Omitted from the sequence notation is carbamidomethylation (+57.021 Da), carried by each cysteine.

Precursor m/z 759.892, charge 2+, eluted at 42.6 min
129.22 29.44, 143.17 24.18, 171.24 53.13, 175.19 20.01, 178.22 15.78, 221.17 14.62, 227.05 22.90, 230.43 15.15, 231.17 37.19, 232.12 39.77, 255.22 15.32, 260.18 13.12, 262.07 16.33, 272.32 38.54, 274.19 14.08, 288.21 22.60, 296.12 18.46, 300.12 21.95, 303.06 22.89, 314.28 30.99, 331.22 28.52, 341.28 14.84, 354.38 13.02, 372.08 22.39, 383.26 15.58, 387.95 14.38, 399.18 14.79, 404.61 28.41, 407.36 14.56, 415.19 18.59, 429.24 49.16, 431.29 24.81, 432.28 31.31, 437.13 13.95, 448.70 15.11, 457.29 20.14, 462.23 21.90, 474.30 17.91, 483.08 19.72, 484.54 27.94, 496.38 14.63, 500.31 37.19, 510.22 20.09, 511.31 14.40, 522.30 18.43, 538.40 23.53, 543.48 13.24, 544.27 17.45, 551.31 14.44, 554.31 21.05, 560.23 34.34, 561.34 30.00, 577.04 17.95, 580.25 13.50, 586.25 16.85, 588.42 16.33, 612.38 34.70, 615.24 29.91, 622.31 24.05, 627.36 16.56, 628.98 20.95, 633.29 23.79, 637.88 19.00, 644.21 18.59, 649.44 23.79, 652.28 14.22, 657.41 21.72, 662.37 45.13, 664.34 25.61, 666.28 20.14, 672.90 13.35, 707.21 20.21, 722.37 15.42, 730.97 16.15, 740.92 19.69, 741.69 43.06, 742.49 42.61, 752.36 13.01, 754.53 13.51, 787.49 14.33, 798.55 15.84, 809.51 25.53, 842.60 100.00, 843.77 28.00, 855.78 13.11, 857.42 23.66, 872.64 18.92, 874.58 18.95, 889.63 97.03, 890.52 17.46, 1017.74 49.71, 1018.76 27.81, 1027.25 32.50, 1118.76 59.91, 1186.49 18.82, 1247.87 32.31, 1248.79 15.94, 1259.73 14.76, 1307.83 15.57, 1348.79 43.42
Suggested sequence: AVTETQQVTETVGR (0.99)
Explained intensity: 31%
Bonds covered: 10 of 13
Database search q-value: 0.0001
Residues whose order the peaks leave open: A1-V2, Q7-V8, T9-E10
Annotation: 889.63 [y8] | 1118.76 [y10] | 171.24 [b2] | 1017.74 [y9] | 662.37 [y6] | 1348.79 [y12] | 232.12 [y2] | 272.32 [b3] | 612.38 [b6-18] | 560.23 [y10^2+] | 1247.87 [y11] | 432.28 [y4] | 331.22 [y3] | 1018.76 [y9 isotope] | 143.17 [a2] | 857.42 [b8] | 175.19 [y1] | 474.30 [a5] | 890.52 [y8 isotope] | 1248.79 [y11 isotope] | 383.26 [b4-18]

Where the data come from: Enzyme used for proteolysis: trypsin. Fragmentation technique: HCD. Low-resolution MS/MS; allow 0.5 m/z on fragment masses.